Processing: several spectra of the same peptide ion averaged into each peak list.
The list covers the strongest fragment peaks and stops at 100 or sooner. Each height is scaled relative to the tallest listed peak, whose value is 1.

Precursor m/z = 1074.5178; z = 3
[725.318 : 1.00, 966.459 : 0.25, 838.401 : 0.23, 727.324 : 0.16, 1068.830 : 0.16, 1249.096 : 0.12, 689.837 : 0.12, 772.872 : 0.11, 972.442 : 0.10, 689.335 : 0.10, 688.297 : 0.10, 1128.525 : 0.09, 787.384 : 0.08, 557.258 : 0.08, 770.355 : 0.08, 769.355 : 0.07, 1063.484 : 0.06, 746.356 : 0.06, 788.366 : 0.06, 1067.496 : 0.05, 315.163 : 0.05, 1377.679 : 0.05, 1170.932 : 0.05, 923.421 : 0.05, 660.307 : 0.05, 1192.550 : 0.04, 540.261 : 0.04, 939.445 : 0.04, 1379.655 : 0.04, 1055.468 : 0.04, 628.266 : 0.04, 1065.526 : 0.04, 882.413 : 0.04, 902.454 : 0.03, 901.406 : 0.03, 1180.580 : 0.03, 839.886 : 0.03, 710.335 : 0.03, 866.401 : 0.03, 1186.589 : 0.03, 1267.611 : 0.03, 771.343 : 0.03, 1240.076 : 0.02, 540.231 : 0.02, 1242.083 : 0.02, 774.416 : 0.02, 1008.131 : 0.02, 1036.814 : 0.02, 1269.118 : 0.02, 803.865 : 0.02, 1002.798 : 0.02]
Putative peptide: TVNNQMVNATLMNIADNPTNVQLPGM[+15.9949]YNK - very strong
PTMs: oxidation on M26; Calculated monoisotopic mass: 3220.5315 Da; Protein match: Ribulose bisphosphate carboxylase/oxygenase activase, chloroplastic (RCA1, Q9ZT00); Residues: 240-268
Annotated peaks: b3 = 315.163 | b5-NH3 = 540.231 | internal-PTNVQ = 540.261 | b5 = 557.258 | y5 = 628.266 | a6 = 660.307 | b6 = 688.297 | y12^2+ = 689.335 | y12^2+ M+1 = 689.837 | y6 = 725.318 | y13^2+ = 746.356 | b7-H2O = 769.355 | y14^2+ = 803.865 | y7 = 838.401 | b8 = 901.406 | y8-CH4SO = 902.454 | y8 = 966.459 | b9 = 972.442 | y9 = 1065.526 | precursor-NH3^3+ = 1068.830 | y23^2+ = 1267.611

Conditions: The origin of the sample is Zea mays. The peptide ions were fragmented by CID.